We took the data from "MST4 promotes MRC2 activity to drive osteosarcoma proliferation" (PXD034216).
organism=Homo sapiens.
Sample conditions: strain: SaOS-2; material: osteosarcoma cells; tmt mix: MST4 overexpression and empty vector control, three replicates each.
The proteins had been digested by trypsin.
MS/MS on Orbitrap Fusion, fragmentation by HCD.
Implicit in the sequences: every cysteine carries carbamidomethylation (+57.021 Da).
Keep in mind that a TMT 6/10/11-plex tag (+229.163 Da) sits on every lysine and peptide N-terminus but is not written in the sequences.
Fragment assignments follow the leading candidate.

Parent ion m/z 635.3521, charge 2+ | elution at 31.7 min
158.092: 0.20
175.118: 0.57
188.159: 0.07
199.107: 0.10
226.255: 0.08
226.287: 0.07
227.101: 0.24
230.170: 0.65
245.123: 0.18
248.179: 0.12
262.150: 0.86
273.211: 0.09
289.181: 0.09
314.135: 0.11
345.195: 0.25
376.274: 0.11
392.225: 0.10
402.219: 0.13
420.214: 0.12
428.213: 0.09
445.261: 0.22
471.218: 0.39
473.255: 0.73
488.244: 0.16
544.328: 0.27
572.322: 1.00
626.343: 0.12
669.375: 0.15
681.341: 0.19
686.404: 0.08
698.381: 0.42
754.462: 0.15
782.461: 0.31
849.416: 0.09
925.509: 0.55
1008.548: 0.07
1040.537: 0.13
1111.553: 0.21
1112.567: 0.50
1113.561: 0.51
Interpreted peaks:
m/z 175.118: y1+
m/z 262.150: y2+
m/z 488.244: y4+
m/z 698.381: y6+
m/z 925.509: y9+
m/z 345.195: b1+
m/z 402.219: b2+
m/z 473.255: b3+
m/z 572.322: b4+
m/z 669.375: b5+
m/z 782.461: b6+
m/z 1008.548: b8+
m/z 158.092: y1-NH3+
m/z 245.123: y2-NH3+
m/z 471.218: y4-NH3+
m/z 445.261: a3+
m/z 544.328: a4+
m/z 754.462: a6+
m/z 626.343: p-H2O++
m/z 199.107: int PE-CO
m/z 227.101: int PE
m/z 314.135: int PES
m/z 230.170: intact tag
ID: DGAVPLPESR (confidence 0.99)
Modifications: only the fixed ones
Calculated mass: 1268.6928 Da
Precursor mass error: -2.4 ppm
Share of listed intensity explained: 75%
Bonds covered: 8 of 9
Protein: BTB/POZ domain-containing adapter for CUL3-mediated RhoA degradation protein 3 (KCTD10, Q9H3F6)
Residues: 93-102
Organism: Homo sapiens
Observed mass: 1268.690 Da
Residues whose order the peaks leave open: P7-E8